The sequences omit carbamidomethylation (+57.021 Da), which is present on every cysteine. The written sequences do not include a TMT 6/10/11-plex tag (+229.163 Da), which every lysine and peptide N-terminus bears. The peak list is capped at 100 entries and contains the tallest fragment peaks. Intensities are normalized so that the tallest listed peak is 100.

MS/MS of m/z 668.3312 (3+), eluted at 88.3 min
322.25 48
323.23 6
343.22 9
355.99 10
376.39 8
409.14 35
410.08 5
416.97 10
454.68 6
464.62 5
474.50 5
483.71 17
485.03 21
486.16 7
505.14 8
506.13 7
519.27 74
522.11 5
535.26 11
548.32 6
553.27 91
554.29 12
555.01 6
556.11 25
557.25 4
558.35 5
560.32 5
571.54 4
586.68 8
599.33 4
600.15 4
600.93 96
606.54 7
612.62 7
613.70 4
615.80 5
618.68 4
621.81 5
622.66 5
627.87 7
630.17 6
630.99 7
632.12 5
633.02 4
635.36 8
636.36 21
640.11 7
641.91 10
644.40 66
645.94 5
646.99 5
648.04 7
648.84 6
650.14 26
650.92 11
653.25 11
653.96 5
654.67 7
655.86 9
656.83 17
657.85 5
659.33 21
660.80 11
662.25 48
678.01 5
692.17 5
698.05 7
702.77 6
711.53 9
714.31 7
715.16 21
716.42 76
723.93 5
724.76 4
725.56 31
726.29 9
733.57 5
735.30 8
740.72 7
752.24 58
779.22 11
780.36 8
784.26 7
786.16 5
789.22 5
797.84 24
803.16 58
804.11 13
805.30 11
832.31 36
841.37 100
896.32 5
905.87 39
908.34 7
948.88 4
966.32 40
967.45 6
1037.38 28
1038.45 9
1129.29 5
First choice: IPIPEEEYSCFSFR
ID confidence: confident, 99%
Molecular formula: C89[13C]4H136N19[15N]O27S; Calculated mass: 2001.9709 Da; Mass error: +0.4 ppm; Explained intensity: 65%; Backbone bonds with an ion: 11 of 13; Precursor neutral mass: 2001.972 Da
Peak annotations: b12^2 = 841.37, b8^2 = 600.93, b3 = 553.27, y5 = 716.42, b7^2 = 519.27, b9^2 = 644.40, y6 = 803.16, y2 = 322.25, p-H2O^3 = 662.25, y7 = 966.32, b13-H2O^2 = 905.87, b12-H2O^2 = 832.31, y3 = 409.14, y11^2 = 725.56, b7 = 1037.38, b4 = 650.14, y4 = 556.11, b11^2 = 797.84, y7^2 = 483.71, y6+i = 804.11, b3+i = 554.29, b5 = 779.22, b3-H2O = 535.26, b1 = 343.22, b7+i = 1038.45, b9-H2O^2 = 635.36, b6 = 908.34, y7+i = 967.45, y8^2 = 548.32, y3+i = 410.08, y4+i = 557.25

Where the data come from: In terms of species, the sample is from Mus musculus. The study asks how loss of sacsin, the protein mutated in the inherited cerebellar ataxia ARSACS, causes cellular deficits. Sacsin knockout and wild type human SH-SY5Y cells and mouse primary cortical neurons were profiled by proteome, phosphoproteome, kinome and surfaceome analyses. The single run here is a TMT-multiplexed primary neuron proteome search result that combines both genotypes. The digest was prepared with trypsin. Tandem mass spectra were obtained by CID. Fragment m/z values are accurate only to about 0.5.